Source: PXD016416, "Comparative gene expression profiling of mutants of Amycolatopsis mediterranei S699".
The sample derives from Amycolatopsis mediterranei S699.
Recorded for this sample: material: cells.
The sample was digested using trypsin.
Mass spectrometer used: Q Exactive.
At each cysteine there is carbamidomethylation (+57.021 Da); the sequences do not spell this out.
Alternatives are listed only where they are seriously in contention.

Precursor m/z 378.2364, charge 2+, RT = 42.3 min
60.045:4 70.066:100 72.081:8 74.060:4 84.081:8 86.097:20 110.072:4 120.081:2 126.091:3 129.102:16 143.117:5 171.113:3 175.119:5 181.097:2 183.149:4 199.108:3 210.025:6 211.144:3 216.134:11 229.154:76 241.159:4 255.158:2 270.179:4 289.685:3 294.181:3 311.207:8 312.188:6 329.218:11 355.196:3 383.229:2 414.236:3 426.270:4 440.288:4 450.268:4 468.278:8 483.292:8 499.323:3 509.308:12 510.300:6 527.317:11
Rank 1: SKLPTPI, probability 90%
Calculated monoisotopic mass: 754.4589 Da; Intensity explained: 73%; Cleavages seen: 4 of 6; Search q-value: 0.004; Protein match: YncI copper-binding domain-containing protein (RAM_00475, A0A9R0NQ68); Specificity: one end was not made by the enzyme; Stretches of unproven order: S1-K2, P6-I7
Assigned peaks: 60.045 (a1) | 70.066 (imm P) | 74.060 (imm T) | 84.081 (imm K-NH3) | 86.097 (imm L/I) | 199.108 (b2-NH3) | 211.144 (y2-H2O) | 216.134 (b2) | 229.154 (y2) | 255.158 (b5-H2O²⁺) | 311.207 (b3-H2O) | 312.188 (b3-NH3) | 329.218 (b3) | 426.270 (b4) | 440.288 (internal KLPT) | 499.323 (a5) | 509.308 (b5-H2O) | 527.317 (b5)